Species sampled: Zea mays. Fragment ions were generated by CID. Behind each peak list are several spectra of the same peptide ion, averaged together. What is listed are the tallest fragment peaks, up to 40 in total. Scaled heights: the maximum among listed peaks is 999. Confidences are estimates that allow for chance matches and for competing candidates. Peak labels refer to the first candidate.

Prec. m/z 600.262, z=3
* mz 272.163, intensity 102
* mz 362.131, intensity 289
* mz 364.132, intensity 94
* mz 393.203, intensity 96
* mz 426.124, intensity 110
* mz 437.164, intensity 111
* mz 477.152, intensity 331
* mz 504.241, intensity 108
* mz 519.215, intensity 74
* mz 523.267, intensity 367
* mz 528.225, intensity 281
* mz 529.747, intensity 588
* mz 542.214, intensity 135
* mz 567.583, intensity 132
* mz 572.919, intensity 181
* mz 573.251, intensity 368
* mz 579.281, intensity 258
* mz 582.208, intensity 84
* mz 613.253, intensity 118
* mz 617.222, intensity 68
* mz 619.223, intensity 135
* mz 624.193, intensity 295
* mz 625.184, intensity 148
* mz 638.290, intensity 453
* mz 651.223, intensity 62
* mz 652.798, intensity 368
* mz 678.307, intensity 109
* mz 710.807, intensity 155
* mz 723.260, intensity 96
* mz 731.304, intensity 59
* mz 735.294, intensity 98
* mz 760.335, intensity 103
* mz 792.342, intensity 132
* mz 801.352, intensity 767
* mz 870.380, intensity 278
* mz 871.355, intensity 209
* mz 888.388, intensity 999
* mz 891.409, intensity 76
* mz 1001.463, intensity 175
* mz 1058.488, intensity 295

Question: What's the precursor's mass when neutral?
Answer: 1797.764 Da; that is (m/z − 1.00728) times 3.

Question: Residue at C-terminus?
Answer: Arginine (R).

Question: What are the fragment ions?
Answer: 523.267 y4; 638.290 y5; 801.352 y6; 888.388 y7; 1001.463 y8; 1058.488 y9; 529.747 y9++; 579.281 y10++; 652.798 y11++; 528.225 y13+++; 870.380 y7-H2O; 871.355 y7-NH3; 362.131 b3-H2O; 477.152 b4-H2O; 624.193 b5-H2O; 723.260 b6-H2O; 426.124 internal YDM[+15.9949]

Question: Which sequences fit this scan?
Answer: ESYDM[+15.9949]VGISYDNHPR
Match confidence: 99%
Other possibilities: none close